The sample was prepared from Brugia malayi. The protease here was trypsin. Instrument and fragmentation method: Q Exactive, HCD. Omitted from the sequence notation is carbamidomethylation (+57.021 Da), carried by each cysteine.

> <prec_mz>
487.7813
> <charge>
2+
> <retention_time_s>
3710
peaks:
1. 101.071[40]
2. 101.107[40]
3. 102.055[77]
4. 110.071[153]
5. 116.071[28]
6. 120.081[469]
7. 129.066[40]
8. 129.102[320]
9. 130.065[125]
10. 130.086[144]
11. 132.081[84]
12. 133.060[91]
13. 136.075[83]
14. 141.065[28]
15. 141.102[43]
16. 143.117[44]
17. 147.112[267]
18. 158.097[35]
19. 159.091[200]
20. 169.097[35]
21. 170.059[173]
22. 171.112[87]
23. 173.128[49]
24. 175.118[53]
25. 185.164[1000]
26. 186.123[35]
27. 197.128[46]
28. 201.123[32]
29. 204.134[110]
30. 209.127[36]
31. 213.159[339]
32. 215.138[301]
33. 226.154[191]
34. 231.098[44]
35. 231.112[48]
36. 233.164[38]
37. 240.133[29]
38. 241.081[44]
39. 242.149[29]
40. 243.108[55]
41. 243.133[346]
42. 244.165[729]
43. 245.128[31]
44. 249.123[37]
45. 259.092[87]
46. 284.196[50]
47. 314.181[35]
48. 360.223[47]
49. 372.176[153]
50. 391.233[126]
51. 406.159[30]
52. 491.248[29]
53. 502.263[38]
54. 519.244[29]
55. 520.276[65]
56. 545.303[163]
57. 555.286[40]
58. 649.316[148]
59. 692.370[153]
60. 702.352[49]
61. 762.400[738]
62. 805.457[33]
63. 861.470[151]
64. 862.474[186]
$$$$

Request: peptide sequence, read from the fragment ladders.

The uncharged mass of the precursor at m/z 487.7813 (2+) is 973.548 Da.

y ladder (C-terminus first), start = water + proton (19.018):
y1 147.112: +128.094 = K
y2 244.165: +97.053 = P
y3 391.233: +147.068 = F
y4 520.276: +129.043 = E
y5 649.316: +129.040 = E
y6 762.400: +113.084 = L/I
y7 861.470: +99.070 = V
Remainder from the last y ion to MH+: 113.09 = L/I

Match = IVLEEFPK, mass (calc.) = 973.548 Da. The steps do not tell L from I, so the letters chosen there are not shown by the ladders.

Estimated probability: 99%
Fragment ions:
101.107  immonium K
102.055  immonium E
120.081  immonium F
129.102  y1-18
130.086  y1-17
147.112  y1
185.164  a2
213.159  b2
215.138  LE-28 internal
226.154  y2-18
231.098  EE-28 internal
241.081  EE-18 internal
243.133  LE internal
244.165  y2
245.128  FP internal
259.092  EE internal
372.176  LEE internal
391.233  y3
406.159  EEF internal
502.263  y4-18
519.244  LEEF internal
520.276  y4
649.316  y5
762.400  y6
861.470  y7